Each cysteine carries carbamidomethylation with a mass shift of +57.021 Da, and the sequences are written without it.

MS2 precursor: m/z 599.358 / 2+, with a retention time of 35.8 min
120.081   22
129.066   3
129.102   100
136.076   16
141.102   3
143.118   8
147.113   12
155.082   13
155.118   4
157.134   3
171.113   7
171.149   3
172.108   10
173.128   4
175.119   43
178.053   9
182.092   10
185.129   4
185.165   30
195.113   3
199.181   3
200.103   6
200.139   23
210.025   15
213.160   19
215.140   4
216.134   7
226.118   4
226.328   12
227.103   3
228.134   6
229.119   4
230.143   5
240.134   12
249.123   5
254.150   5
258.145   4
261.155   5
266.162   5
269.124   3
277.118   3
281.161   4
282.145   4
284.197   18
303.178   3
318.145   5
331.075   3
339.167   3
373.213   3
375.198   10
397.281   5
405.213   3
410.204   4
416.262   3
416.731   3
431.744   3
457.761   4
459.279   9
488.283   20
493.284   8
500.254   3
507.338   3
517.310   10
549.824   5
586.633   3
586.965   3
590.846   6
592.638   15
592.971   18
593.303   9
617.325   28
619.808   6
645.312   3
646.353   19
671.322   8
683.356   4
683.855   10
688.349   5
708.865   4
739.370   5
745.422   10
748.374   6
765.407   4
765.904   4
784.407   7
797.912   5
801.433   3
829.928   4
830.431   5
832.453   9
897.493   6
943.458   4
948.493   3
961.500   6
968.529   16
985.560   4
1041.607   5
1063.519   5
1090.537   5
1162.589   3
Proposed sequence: VIALINDQRR [confident]
Chemical formula: C51H92N18O15 | Calculated mass: 1196.6990 Da | Explained intensity: 23% | Cleavages seen: 7 of 9 | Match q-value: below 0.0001 | Organism: Rattus norvegicus | Observed mass: 1196.701 Da | Residues the ladder does not order: N6-D7, Q8-R9
Fragment assignments: 175.119 (y1) | 185.165 (a2) | 213.160 (b2) | 284.197 (b3) | 397.281 (b4) | 457.761 (y7²⁺) | 459.279 (y3) | 493.284 (y8²⁺) | 549.824 (y9²⁺) | 590.846 (parent-NH3²⁺) | 671.322 (y5-NH3) | 688.349 (y5) | 784.407 (y6-NH3) | 801.433 (y6) | 897.493 (y7-NH3) | 968.529 (y8-NH3) | 985.560 (y8)
Likely co-fragmented peptide: QAVEKFEESKELAER [z=3] - 200.103 (b2) | 375.198 (y3) | 488.283 (y4) | 617.325 (y5) | 745.422 (y6) | 832.453 (y7) | 961.500 (y8) | 1090.537 (y9)

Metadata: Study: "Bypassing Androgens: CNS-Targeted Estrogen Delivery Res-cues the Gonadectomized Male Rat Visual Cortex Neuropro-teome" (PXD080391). Sample source (organism): Rattus norvegicus. The proteins were cleaved with trypsin. The mass spectrometer was Orbitrap Exploris 480.